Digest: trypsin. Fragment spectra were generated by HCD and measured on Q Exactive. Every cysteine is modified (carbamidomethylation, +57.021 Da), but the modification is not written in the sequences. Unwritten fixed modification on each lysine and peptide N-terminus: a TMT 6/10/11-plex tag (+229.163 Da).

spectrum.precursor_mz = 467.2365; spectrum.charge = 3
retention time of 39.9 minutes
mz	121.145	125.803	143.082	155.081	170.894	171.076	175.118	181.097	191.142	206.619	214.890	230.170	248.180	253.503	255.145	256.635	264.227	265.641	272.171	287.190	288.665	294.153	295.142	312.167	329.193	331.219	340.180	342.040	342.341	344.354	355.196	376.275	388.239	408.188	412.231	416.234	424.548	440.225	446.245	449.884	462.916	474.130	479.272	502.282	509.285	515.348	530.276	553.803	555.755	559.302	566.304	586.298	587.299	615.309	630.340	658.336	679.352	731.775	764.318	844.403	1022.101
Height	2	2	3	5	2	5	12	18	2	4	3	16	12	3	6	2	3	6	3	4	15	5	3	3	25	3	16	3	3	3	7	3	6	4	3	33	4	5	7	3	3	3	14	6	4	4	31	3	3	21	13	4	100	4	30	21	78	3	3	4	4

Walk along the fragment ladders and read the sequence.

Precursor (3+) at m/z 467.2365: neutral mass 1398.688 Da.

y ladder, read from the C-terminal end, beginning with water plus a proton (19.018):
y1 175.118: +156.100 = R
y2 272.171: +97.053 = P
y3 329.193: +57.022 = G
End of the y ladder to MH+: 1070.50 = residues left unassigned

b ladder from the N-terminus, baseline proton = 1.007:
b1 287.190: +286.183 = G with the terminal +229.16
b2 416.234: +129.044 = E
b3 530.276: +114.042 = N
b4 587.299: +57.023 = G
b5 658.336: +71.037 = A

Between the cleavages of b 658.336 and y 329.193, by the precursor mass: 413.17 = residues left unassigned

Putting the steps together: GENGA{413.17}GPR. This is not a full sequence.

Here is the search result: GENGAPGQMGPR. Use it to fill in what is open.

PGQM weighs 413.173, for the gap of 413.17.
Calculated mass 1398.688 Da; observed 1398.688 Da.

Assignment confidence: confident, 99%
Peak annotations: 155.081 internal PG, 175.118 y_1, 230.170 intact tag, 255.145 y_2-NH3, 272.171 y_2, 287.190 b_1, 312.167 y_3-NH3, 329.193 y_3, 388.239 a_2, 416.234 b_2, 502.282 a_3, 530.276 b_3, 559.302 a_4, 587.299 b_4, 630.340 a_5, 658.336 b_5